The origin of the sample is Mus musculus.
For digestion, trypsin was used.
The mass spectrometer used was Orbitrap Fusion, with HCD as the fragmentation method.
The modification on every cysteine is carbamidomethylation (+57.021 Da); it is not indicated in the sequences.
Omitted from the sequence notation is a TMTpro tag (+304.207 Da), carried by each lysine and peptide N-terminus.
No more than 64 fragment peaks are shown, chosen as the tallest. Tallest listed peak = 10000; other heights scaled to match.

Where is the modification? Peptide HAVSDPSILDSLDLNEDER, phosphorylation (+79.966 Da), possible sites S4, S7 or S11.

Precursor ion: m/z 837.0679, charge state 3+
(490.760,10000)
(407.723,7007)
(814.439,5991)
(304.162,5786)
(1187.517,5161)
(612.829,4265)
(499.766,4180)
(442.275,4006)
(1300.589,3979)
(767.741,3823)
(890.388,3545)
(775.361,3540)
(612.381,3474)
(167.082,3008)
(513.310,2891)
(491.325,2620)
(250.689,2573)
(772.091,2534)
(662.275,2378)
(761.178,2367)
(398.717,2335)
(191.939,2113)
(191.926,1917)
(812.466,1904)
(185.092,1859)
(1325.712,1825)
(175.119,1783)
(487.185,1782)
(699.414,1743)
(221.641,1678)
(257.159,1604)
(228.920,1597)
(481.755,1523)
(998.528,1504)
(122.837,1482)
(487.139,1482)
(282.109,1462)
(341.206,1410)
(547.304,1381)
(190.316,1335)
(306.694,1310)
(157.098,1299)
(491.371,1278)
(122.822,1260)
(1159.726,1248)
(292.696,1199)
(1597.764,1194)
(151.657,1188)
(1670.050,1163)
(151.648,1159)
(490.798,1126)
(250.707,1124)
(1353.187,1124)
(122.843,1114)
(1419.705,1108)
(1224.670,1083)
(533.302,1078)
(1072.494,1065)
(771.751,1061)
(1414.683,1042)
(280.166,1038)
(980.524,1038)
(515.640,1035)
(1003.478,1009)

On the basis of b7 2+ at 499.766 and b7 at 998.528, the site that fits is S11, not S7. Placement on S11 fits b5 2+ at 407.723, b7 2+ at 499.766 and b5 at 814.439; placement on S4 does not. Site = S11; peptide = HAVSDPSILDS[Phospho]LDLNEDER.

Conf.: very strong, 99%
Fragment assignments:
int(PS-CO)	157.098
int(PS-H2O)	167.082
y1	175.119
int(PS)	185.092
b1 2+	221.641
b2 2+	257.159
y2	304.162
b3 2+	306.694
b4-H2O 2+	341.206
b5-H2O 2+	398.717
b5 2+	407.723
b1	442.275
b7-H2O 2+	490.760
b7 2+	499.766
b2	513.310
b8-H2O 2+	547.304
b3	612.381
y5	662.275
b4	699.414
y6	775.361
b5	814.439
y7	890.388
b7	998.528
y8	1003.478
y9-H3PO4	1072.494
y10-H3PO4	1187.517
y14-H3PO4	1597.764